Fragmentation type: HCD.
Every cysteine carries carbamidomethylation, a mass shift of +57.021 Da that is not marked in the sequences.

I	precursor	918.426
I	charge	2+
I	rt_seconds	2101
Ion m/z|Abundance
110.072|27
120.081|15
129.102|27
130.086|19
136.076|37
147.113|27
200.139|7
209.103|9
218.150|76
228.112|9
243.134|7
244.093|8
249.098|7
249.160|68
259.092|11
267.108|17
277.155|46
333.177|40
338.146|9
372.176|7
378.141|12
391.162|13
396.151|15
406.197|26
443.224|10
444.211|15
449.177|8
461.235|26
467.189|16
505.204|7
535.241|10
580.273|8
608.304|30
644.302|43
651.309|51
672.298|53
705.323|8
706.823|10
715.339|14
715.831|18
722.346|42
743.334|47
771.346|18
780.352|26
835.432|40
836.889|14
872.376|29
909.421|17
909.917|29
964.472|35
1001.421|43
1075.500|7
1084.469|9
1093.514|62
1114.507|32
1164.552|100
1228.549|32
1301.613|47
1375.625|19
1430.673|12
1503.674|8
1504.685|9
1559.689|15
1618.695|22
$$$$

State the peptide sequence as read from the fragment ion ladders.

The precursor, m/z 918.426 with charge state 2+, has neutral mass 1834.837 Da.

y ions: C-terminus first, starting mass water plus a proton (19.018):
y1 147.113: +128.095 = K
y2 218.150: +71.037 = A
y3 333.177: +115.027 = D
y4 461.235: +128.058 = Q
y5 608.304: +147.069 = F
y6 722.346: +114.042 = N
y7 835.432: +113.086 = L/I
y8 964.472: +129.040 = E
y9 1093.514: +129.042 = E
y10 1164.552: +71.038 = A
y11 1301.613: +137.061 = H
y13 1559.689: +258.076 = perhaps E + E
Subtracting the last y ion from MH+: 276.16 = a gap that could be L/I + Y

The b ladder begins at 1.007 (a proton) and is read from the N-terminus:
b2 277.155: +276.148 = a gap that could be L/I + Y
b3 406.197: +129.042 = E
b4 535.241: +129.044 = E
b5 672.298: +137.057 = H
b6 743.334: +71.036 = A
b7 872.376: +129.042 = E
b8 1001.421: +129.045 = E
b9 1114.507: +113.086 = L/I
b10 1228.549: +114.042 = N
b11 1375.625: +147.076 = F
b12 1503.674: +128.049 = Q
b13 1618.695: +115.021 = D
From the final b ion to the full peptide (MH+, water subtracted): 199.14 = a gap that could be A + K

These steps get as far as [276.148]EEHAEELNFQDAK, leaving the gaps open. Any L could be I.

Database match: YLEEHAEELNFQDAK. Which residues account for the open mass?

YL weighs 276.147, for the gap of 276.148.
The peptide's calculated mass is 1834.837 Da.

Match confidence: confident
Marked peaks:
| m/z | ion |
|---|---|
| 147.113 | y1 |
| 218.150 | y2 |
| 333.177 | y3 |
| 461.235 | y4 |
| 608.304 | y5 |
| 722.346 | y6 |
| 835.432 | y7 |
| 964.472 | y8 |
| 1093.514 | y9 |
| 1164.552 | y10 |
| 1301.613 | y11 |
| 651.309 | y11++ |
| 715.831 | y12++ |
| 1559.689 | y13 |
| 780.352 | y13++ |
| 836.889 | y14++ |
| 277.155 | b2 |
| 406.197 | b3 |
| 535.241 | b4 |
| 672.298 | b5 |
| 743.334 | b6 |
| 872.376 | b7 |
| 1001.421 | b8 |
| 1114.507 | b9 |
| 1228.549 | b10 |
| 1375.625 | b11 |
| 1503.674 | b12 |
| 1618.695 | b13 |
| 129.102 | y1-H2O |
| 130.086 | y1-NH3 |
| 200.139 | y2-H2O |
| 443.224 | y4-H2O |
| 444.211 | y4-NH3 |
| 705.323 | y6-NH3 |
| 1075.500 | y9-H2O |
| 706.823 | y12-H2O++ |
| 771.346 | y13-H2O++ |
| 249.160 | a2 |
| 644.302 | a5 |
| 715.339 | a6 |
| 909.421 | precursor-H2O++ |
| 909.917 | precursor-NH3++ |
| 209.103 | int. HA |
| 243.134 | int. LE |
| 244.093 | int. QD |
| 249.098 | int. EH-H2O |
| 259.092 | int. EE |
| 267.108 | int. EH |
| 338.146 | int. EHA |
| 372.176 | int. LEE |
| 378.141 | int. EEH-H2O |
| 391.162 | int. FQD |
| 396.151 | int. EEH |
| 467.189 | int. EEHA |
| 505.204 | int. NFQD |
| 110.072 | immonium H |
| 120.081 | immonium F |
| 136.076 | immonium Y |
| 1504.685 | b12 isotope |